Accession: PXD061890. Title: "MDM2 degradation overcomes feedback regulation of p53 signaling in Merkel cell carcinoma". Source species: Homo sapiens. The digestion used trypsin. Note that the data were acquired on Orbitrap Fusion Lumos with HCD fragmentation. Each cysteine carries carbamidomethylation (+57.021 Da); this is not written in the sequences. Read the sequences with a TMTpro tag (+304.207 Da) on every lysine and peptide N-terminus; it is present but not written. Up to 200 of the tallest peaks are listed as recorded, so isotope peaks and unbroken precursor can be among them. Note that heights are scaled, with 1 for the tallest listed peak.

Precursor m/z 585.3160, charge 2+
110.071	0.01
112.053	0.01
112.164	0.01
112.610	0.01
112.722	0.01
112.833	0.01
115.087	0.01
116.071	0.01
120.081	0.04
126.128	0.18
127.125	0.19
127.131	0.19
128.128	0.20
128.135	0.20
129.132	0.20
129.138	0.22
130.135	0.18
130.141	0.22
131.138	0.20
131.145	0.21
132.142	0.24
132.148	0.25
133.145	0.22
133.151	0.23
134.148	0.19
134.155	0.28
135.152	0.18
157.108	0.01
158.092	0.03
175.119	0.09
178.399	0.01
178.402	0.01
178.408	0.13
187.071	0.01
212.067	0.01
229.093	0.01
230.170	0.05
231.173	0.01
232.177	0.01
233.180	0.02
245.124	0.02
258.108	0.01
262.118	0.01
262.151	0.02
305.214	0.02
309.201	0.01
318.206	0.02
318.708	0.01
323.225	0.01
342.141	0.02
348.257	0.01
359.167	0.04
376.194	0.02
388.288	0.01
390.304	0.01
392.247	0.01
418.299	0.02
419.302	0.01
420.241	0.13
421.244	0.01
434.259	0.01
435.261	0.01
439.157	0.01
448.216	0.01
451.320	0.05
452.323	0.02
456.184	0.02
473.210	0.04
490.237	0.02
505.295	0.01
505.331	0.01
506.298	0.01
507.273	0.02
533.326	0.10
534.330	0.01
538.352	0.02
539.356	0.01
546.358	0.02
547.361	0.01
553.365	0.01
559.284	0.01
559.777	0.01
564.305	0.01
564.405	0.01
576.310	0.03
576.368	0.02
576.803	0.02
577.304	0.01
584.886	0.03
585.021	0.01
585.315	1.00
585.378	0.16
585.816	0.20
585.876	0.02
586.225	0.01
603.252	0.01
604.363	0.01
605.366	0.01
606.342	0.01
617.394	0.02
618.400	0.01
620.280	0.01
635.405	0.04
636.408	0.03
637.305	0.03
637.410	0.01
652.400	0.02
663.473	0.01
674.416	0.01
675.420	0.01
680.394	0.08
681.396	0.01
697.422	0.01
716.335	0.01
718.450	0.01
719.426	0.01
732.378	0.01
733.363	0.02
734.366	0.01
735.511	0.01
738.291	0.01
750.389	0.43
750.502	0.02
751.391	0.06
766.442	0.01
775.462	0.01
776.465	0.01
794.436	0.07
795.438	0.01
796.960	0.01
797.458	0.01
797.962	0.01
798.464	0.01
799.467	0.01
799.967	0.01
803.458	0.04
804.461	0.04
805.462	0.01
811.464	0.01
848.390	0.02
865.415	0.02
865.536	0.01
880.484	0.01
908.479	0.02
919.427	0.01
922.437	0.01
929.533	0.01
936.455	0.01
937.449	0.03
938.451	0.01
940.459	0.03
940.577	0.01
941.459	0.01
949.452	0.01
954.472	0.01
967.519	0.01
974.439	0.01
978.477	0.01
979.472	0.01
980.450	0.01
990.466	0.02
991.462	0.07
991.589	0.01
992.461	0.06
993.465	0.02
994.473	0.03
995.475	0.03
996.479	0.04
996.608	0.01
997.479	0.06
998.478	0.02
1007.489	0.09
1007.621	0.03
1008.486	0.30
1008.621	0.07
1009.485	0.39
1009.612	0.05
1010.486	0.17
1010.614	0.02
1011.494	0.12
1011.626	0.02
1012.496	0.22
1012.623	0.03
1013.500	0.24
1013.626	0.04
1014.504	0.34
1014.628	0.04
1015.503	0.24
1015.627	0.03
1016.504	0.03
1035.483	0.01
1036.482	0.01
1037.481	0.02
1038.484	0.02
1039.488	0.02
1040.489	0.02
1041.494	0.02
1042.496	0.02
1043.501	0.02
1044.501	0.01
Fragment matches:
ion	m/z
F immonium	120.08
reporter	126.13
reporter	127.13
reporter	127.13
reporter	128.13
reporter	128.14
reporter	129.13
reporter	129.14
reporter	130.14
reporter	130.14
reporter	131.14
reporter	131.15
reporter	132.14
reporter	132.15
reporter	133.15
reporter	133.15
reporter	134.15
reporter	134.16
reporter	135.15
y1-H2O	157.11
y1-NH3	158.09
y1	175.12
y2-NH3	245.12
y2	262.15
intact tag	305.21
y3-NH3	359.17
y3	376.19
a1	392.25
b1	420.24
b1 isotope	421.24
y4-NH3	473.21
y4	490.24
a2	505.33
b2	533.33
b2 isotope	534.33
prec-H2O²⁺	576.31
prec-NH3²⁺	576.80
prec-NH3²⁺ isotope	577.30
prec²⁺	585.32
prec²⁺ isotope	585.82
y5-NH3	620.28
y5	637.31
a3	652.40
b3	680.39
b3 isotope	681.40
y6-H2O	732.38
y6-NH3	733.36
y6-NH3 isotope	734.37
y6	750.39
y6 isotope	751.39
a4	766.44
b4	794.44
b4 isotope	795.44
a5	880.48
b5	908.48
b6-NH3	978.48
b6-NH3 isotope	979.47
Putative IDs:
1. DLFNNSR (high)
Theoretical neutral mass: 1168.6161 Da | Share of listed intensity explained: 59% | Backbone bonds with an ion: 6 of 6 | Measured neutral mass: 1168.617 Da | Residues the ladder does not order: none